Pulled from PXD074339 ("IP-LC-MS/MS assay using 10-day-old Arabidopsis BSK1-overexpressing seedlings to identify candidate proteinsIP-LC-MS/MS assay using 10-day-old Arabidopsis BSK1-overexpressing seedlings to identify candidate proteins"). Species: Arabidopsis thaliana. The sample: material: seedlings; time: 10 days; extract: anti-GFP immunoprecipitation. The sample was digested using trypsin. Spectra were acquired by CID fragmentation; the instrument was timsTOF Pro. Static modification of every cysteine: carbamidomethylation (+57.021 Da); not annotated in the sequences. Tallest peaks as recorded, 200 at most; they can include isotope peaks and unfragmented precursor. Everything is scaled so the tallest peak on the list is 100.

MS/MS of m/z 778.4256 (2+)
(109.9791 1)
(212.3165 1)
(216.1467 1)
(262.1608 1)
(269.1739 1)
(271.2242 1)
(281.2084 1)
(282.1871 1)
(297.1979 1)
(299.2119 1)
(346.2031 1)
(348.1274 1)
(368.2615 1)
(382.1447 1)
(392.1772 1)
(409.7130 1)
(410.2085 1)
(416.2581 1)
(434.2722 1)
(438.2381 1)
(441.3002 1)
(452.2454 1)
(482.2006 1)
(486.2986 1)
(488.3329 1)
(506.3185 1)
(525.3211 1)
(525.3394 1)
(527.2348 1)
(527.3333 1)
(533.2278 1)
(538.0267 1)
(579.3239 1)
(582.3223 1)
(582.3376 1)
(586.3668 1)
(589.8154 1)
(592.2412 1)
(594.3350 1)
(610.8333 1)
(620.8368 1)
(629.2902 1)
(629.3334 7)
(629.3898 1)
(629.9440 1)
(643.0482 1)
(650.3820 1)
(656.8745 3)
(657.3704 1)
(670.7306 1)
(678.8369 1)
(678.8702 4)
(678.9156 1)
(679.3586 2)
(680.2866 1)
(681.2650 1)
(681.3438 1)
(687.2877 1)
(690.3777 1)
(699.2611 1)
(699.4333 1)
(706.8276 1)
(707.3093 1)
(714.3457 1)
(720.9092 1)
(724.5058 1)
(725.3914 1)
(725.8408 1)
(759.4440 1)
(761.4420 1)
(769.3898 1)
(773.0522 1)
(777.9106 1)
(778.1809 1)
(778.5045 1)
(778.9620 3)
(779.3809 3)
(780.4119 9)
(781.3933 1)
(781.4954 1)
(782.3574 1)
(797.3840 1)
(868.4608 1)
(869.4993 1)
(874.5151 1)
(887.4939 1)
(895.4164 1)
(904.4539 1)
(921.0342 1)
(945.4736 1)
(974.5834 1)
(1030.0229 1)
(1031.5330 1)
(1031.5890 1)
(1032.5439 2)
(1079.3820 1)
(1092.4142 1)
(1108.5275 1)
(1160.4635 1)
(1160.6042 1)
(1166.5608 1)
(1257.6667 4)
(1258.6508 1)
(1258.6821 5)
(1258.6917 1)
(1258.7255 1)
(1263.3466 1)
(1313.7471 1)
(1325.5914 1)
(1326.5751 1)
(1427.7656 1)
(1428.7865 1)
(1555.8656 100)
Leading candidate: KAVPEGSQAAESLLR
Conf.: very likely
Modified residues: none | Elemental formula: C66H114N20O23 | Calculated mass: 1554.8366 Da | Backbone bonds with an ion: 9 of 14 | Protein match: Acetyl-coenzyme A carboxylase carboxyl transferase subunit beta, chloroplastic (accD, P56765) | Protein's organism: Arabidopsis thaliana | Residues whose order the peaks leave open: E5-G6, A10-E11, S12-R15
Annotation: 1555.8656 p | 780.4119 b8-NH3 | 629.3334 y12^2+ | 1257.6667 y12 | 678.8702 y13^2+ | 868.4608 b9 | 759.4440 y7 | 887.4939 y8 | 488.3329 y4 | 299.2119 b3 | 582.3376 b6 | 869.4993 y8-H2O | 1160.6042 y11 | 282.1871 b3-NH3 | 1427.7656 y14